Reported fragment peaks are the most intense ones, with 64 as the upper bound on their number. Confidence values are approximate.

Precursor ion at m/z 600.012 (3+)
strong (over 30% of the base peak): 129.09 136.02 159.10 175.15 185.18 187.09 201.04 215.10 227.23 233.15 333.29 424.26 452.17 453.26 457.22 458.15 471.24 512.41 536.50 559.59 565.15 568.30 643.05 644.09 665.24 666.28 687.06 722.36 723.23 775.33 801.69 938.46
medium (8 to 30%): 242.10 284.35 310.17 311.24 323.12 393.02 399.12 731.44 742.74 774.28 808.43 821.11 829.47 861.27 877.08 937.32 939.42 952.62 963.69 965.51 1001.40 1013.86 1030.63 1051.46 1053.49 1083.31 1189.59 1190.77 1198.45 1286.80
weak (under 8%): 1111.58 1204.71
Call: LTILAPPQELGPPPAQR, secure, 99%
Modifications: none
Chemical formula: C82H136N22O23
Cleavages seen: 8 of 16
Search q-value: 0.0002
Precursor neutral mass: 1797.014 Da
Stretches of unproven order: L1-T2, I3-A5, P7-L10, P14-Q16
Peak assignments:
- 175.15: y1
- 187.09: a2
- 215.10: b2
- 310.17: b3-H2O
- 333.29: y6²⁺
- 471.24: y4
- 512.41: b5
- 568.30: y5
- 644.09: y12²⁺
- 665.24: y6
- 722.36: y7
- 1189.59: y11
- 1286.80: y12

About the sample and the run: Sample source (organism): Xenopus laevis. Recorded for this sample: material: egg extract; extract: biotinylated H3.3 N-terminal tail peptide pull-down, streptavidin beads. Protease used: trypsin. Peptides were fragmented with HCD and the spectra were recorded on Orbitrap Fusion. Fragment tolerance: 0.5 m/z.